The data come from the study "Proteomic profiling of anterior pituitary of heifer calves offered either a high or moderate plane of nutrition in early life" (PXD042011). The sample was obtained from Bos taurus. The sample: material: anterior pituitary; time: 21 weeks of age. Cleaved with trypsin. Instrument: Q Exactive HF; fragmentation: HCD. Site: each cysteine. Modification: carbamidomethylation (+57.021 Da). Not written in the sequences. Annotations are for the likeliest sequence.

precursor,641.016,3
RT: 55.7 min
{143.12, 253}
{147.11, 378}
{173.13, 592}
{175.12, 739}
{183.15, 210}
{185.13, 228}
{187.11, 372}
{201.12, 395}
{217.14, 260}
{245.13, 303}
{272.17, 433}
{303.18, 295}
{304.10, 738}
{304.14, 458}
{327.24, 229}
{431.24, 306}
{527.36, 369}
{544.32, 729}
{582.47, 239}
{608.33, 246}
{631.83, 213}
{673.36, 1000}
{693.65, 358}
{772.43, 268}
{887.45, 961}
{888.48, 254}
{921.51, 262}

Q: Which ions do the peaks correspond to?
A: 175.12 (y1), 303.18 (y2), 431.24 (y3), 544.32 (y4), 673.36 (y5), 772.43 (y6), 887.45 (y7), 327.24 (b3), 527.36 (b5), 921.51 (b9), 173.13 (SI-CO internal), 187.11 (VS internal), 201.12 (SI internal)

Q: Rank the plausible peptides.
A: KVVSIYGSSIDVELQQR
Confidence: secure, 99%